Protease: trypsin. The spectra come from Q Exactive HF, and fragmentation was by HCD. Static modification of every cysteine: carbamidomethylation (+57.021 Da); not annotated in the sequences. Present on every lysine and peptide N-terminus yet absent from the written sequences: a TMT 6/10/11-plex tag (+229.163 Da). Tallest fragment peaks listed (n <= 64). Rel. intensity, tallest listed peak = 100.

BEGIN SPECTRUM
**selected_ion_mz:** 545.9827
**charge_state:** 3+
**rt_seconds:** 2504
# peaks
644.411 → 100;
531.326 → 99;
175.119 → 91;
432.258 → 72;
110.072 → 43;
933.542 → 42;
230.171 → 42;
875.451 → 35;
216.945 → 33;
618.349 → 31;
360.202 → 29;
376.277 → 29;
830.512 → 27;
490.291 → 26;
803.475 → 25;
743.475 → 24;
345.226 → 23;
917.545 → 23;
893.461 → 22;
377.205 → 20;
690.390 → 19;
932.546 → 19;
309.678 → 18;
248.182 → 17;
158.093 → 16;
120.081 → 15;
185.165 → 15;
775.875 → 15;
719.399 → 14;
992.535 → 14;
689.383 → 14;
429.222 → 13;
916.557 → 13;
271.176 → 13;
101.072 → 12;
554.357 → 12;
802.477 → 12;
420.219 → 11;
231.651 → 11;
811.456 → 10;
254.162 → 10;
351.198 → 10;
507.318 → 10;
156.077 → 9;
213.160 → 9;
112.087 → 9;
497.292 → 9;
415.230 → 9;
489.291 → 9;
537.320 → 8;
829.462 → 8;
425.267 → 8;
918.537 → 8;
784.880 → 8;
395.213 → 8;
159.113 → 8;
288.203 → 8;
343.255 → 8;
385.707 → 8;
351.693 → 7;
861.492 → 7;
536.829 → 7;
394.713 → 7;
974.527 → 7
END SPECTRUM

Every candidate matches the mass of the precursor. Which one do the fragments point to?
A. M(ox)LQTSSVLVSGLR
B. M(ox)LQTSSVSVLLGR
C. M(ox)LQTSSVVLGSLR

A, which is M(ox)LQTSSVLVSGLR. Ion matches (b and y): 15 for A, 12 for B and 13 for C.

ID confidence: 0.99
Fragment matches:
immonium Q: 101.072
immonium R-NH3: 112.087
y1-NH3: 158.093
y1: 175.119
int(VL-CO): 185.165
int(VL): 213.160
cleaved tag: 230.171
y2-NH3: 271.176
y2: 288.203
y3: 345.226
b1: 377.205
y4-NH3: 415.230
y4: 432.258
b2: 490.291
y5: 531.326
b3: 618.349
y6: 644.411
b4: 719.399
y7: 743.475
b6-CH4SO: 829.462
y8: 830.512
b6-H2O: 875.451
b6: 893.461
y9: 917.545
b7-H2O: 974.527
b7: 992.535